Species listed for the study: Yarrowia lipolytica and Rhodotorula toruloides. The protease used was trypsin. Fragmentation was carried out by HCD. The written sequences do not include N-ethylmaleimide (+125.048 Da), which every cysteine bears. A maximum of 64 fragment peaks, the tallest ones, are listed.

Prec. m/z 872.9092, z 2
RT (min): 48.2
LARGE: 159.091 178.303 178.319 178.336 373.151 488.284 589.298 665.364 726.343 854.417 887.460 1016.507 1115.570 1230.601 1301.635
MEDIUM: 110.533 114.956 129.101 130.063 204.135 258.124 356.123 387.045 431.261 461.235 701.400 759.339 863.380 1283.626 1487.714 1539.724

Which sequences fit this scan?
WADAADVEGENVGGAVGK
ID confidence: 99%

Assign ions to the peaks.
mz,ion
1230.60,y13
1016.51,y11
1301.64,y14
159.09,imm. W
887.46,y10
1115.57,y12
488.28,y6
373.15,b3
701.40,y8
258.12,b2
431.26,y5
204.14,y2
1283.63,y14-H2O
129.10,y1-H2O

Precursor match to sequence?
The error is -1.5 ppm relative to the theoretical m/z of 872.9105.

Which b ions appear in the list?
b2 and b3.

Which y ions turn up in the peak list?
y2, y5, y6, y8, y10, y11, y12, y13 and y14.